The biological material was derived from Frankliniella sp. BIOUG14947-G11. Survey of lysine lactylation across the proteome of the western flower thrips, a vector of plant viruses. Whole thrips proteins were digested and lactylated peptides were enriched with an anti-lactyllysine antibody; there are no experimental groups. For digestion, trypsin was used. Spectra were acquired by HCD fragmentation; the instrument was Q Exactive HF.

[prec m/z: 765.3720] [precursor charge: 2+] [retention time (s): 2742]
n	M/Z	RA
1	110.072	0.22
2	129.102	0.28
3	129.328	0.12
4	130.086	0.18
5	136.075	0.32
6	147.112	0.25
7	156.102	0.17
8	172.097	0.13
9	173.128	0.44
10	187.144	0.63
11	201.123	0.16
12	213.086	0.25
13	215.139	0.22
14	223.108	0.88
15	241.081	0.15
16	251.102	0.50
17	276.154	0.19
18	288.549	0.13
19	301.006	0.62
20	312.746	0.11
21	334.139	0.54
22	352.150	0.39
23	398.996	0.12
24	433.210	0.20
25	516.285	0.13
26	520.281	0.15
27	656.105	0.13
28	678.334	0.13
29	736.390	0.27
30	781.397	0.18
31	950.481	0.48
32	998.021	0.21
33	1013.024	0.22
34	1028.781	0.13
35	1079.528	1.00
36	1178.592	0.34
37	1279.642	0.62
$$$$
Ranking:
* SYTVEDVK[Lactyl]M[Oxidation]IEK: 90%
Cleavages seen: 7 of 11 | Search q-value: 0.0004 | Protein match: Allergen Cr-PI-like (LOC113214392, A0A6J1TCU3) | Residues whose order the peaks leave open: S1-Y2, D6-V7, K8-I10
Fragment matches: {"129.102": "y1-H2O", "130.086": "y1-NH3", "136.075": "immonium Y", "147.112": "y1", "173.128": "internal TV-CO", "201.123": "internal TV", "223.108": "a2", "251.102": "b2", "276.154": "y2", "334.139": "b3-H2O", "352.150": "b3", "433.210": "b4-H2O", "736.390": "y5", "950.481": "y7", "1079.528": "y8", "1178.592": "y9", "1279.642": "y10"}